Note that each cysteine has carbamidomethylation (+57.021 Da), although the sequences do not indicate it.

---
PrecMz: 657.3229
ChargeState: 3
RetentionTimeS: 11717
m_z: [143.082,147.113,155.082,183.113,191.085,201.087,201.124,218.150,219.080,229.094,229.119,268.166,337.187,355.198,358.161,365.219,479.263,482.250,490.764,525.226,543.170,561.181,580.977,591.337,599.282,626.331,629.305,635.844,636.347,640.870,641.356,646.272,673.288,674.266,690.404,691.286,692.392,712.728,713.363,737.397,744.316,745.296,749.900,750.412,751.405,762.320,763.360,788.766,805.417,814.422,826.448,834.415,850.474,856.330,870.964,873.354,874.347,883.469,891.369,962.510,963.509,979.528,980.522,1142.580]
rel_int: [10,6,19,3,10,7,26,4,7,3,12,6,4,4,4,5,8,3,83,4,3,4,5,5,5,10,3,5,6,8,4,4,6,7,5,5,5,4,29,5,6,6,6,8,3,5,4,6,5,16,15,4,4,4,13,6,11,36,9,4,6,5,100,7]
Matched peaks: 147.113 = y1+; 218.150 = y2+; 365.219 = y3+; 183.113 = y3++; 479.263 = y4+; 626.331 = y5+; 713.363 = y6+; 826.448 = y7+; 883.469 = y8+; 980.522 = y9+; 490.764 = y9++; 219.080 = b2+; 691.286 = b7+; 891.369 = b9+; 201.124 = y2-NH3+; 962.510 = y9-H2O+; 482.250 = y9-NH3++; 561.181 = b6-NH3+; 674.266 = b7-NH3+; 744.316 = b8-H2O+; 745.296 = b8-NH3+; 873.354 = b9-H2O+; 874.347 = b9-NH3+; 191.085 = a2+; 155.082 = PG internal; 201.087 = AE internal; 229.094 = NGG internal; 229.119 = EV internal; 268.166 = PGL internal; 355.198 = PGLS internal
Call: SMMNGGLAEVPGLSFNFAK
Estimated confidence: 0.99
Theoretical neutral mass: 1968.9438 Da | Bonds covered: 12 of 18 | Organism: Mus musculus | Order not fixed by the main ion series: S1-M2, M3-L7, A8-E9

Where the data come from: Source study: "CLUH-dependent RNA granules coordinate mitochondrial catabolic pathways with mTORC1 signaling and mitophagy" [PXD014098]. Derived from Mus musculus. Sample details: material: primary hepatocytes; genotype: liver-specific Cluh knockout. Protease for the digest: trypsin. Which instrument and fragmentation? Q Exactive and HCD.